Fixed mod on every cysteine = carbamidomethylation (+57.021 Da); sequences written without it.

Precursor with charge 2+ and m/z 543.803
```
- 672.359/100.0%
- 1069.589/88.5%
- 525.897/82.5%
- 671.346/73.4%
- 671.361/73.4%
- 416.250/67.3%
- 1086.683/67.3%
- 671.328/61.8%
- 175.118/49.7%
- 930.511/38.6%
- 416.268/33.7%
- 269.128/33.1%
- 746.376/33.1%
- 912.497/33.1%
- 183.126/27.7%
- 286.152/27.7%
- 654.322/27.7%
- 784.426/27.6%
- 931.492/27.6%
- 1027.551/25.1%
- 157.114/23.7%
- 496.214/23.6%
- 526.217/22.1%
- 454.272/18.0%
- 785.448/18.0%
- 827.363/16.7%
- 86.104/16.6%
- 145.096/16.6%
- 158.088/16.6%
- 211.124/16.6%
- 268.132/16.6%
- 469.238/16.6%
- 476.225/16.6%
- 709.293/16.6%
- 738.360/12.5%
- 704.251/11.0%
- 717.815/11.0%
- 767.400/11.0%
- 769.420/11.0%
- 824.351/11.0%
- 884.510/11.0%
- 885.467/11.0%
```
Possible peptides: {"RALQSDIQR": "99%"}
Formula: C44H79N17O15; Monoisotopic mass: 1085.5942 Da; From protein: Flagellin B (flaB, Q07911); Residues: 110-118
Fragment assignments:
175.118: y1
286.152: y2-NH3
416.268: y3
654.322: b6-NH3
671.346: b6
746.376: y6
767.400: b7-NH3
784.426: b7
912.497: b8
930.511: y8

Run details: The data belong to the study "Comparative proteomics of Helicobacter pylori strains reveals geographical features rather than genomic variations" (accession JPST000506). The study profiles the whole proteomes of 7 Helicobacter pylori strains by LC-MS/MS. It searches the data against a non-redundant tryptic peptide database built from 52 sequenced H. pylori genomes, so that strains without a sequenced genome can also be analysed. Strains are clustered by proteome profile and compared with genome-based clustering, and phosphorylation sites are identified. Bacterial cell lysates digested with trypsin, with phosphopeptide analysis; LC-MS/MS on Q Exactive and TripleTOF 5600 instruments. Conditions of this sample: organism: Helicobacter pylori. Protein digestion was performed with trypsin.